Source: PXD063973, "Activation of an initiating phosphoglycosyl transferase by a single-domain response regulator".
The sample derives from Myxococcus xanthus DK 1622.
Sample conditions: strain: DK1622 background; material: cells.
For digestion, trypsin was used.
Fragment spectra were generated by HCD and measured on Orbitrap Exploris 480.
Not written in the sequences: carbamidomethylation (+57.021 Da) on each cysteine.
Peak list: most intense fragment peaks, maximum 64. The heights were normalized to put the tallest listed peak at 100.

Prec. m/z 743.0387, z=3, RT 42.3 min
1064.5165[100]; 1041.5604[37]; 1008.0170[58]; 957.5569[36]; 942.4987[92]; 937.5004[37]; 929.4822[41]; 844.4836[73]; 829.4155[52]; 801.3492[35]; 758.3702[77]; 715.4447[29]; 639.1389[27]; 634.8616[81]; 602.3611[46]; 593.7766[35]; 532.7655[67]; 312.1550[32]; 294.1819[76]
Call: DPGTMDAIQKEVLATFTDFK
Conf.: probable
Share of listed intensity explained: 45% | Protein match: Protein translocase subunit SecD (secD, Q1D3B6) | Residues: 121-140 | Observed mass: 2226.094 Da | Stretches of unproven order: D1-P2, G3-I8, Q9-E11, T15-D18, F19-K20
What each peak is: 942.4987 y8, 758.3702 y6, 294.1819 y2, 1008.0170 y18^2, 829.4155 y7, 1041.5604 y9, 801.3492 b8, 593.7766 b11^2